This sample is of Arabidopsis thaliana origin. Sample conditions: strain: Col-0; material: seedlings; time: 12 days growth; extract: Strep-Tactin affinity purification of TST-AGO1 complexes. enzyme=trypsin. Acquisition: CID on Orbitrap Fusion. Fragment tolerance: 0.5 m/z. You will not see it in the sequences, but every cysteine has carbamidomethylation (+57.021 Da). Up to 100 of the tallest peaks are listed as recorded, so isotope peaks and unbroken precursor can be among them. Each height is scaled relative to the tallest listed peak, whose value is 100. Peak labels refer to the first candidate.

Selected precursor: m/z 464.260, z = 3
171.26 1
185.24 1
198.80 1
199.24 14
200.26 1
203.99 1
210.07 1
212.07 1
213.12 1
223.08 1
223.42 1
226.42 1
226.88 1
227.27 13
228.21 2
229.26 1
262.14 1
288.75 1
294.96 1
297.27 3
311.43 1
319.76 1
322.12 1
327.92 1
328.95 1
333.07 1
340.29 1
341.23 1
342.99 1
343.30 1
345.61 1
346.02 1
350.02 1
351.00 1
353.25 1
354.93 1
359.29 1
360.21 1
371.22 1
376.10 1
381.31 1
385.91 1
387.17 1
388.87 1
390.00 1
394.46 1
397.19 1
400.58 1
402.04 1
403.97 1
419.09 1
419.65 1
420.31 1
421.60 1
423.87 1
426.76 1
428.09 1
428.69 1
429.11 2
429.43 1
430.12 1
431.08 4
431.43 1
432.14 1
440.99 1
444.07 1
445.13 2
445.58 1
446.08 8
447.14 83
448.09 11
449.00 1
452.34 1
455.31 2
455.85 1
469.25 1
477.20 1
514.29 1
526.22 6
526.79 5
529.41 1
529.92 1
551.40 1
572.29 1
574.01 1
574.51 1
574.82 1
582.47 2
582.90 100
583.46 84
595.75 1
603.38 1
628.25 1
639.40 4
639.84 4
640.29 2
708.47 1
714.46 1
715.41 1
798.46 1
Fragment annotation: 446.08 -> y4 | 297.27 -> y5^2 +F | 526.22 -> y9^2 | 582.90 -> y10^2 +L | 639.40 -> y11^2 +I | 227.27 -> b2 +LI | 455.31 -> b4 +LD | 199.24 -> a2
Candidate peptides:
- LILDVEDFKNGK | confident, 99%
Modified residues: none
Theoretical neutral mass: 1389.7504 Da
Matched intensity: 39%
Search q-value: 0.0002